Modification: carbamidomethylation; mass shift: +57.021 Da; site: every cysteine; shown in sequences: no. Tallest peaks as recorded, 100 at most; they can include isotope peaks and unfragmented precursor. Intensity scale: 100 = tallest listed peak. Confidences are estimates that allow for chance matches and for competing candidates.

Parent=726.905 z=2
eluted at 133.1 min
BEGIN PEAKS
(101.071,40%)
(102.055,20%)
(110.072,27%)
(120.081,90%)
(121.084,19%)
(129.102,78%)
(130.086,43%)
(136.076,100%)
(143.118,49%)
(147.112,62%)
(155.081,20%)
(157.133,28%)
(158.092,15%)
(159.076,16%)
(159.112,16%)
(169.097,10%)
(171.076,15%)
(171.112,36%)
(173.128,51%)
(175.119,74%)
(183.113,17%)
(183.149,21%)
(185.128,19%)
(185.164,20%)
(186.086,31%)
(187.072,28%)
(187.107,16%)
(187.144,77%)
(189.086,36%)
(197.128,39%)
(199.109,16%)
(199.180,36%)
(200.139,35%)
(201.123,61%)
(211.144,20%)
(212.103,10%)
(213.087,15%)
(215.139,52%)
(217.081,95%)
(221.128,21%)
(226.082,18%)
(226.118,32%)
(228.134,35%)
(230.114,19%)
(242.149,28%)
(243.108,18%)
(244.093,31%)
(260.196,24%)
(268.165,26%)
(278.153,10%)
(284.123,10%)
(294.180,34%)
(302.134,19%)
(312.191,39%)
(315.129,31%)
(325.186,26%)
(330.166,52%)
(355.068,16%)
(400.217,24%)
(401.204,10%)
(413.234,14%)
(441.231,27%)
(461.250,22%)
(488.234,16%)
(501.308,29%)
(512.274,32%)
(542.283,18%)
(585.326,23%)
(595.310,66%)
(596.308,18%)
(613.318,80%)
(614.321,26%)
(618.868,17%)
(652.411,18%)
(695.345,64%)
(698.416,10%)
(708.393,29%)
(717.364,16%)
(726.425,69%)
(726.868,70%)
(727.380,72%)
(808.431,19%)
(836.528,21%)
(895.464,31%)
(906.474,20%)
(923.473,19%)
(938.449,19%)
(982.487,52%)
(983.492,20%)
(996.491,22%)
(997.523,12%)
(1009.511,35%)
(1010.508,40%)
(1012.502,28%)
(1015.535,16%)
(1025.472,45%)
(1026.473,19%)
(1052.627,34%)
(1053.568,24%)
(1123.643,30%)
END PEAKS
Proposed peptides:
#1 SELASEAIHALALK, probability 99%
Modifications: none; Theoretical neutral mass: 1451.7984 Da; Explained intensity: 18%; Backbone bonds with an ion: 9 of 13; Neutral mass: 1451.795 Da
Peak annotations: 102.055 = immonium E; 110.072 = immonium H; 129.102 = y1-18; 130.086 = y1-17; 147.112 = y1; 189.086 = a2; 217.081 = b2; 260.196 = y2; 330.166 = b3; 401.204 = b4; 488.234 = b5; 618.868 = y12^2+; 652.411 = y6; 836.528 = y8; 938.449 = b9; 1123.643 = y11

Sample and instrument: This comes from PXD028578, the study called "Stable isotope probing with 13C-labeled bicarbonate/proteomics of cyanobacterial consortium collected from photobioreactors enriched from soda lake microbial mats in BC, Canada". Digestion of the proteins employed trypsin. Fragmentation: HCD; instrument: Q Exactive.